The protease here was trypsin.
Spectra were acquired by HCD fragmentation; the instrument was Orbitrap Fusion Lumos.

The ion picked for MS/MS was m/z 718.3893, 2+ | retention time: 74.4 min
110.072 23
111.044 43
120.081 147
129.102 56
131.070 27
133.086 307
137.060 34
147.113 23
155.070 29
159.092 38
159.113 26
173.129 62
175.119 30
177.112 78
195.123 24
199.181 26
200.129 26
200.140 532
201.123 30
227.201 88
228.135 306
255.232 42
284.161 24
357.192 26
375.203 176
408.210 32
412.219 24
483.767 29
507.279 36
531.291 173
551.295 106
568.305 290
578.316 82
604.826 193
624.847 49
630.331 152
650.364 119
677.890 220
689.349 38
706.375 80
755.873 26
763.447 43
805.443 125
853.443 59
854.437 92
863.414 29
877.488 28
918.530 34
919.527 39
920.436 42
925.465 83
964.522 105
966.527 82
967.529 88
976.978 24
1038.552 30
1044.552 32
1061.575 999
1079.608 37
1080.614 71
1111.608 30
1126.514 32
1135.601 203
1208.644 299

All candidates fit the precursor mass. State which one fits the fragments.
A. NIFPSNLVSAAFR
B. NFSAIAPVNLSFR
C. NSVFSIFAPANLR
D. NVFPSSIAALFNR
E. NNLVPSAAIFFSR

A, that is, NIFPSNLVSAAFR.

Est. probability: 0.99
Assigned peaks: 175.12: y1; 551.30: y5; 650.36: y6; 763.45: y7; 877.49: y8; 964.52: y9; 1061.58: y10; 531.29: y10++; 1208.64: y11; 604.83: y11++; 228.14: b2; 375.20: b3; 1044.55: y10-NH3; 357.19: b3-H2O; 200.14: a2; 412.22: int PSNL; 120.08: imm(F)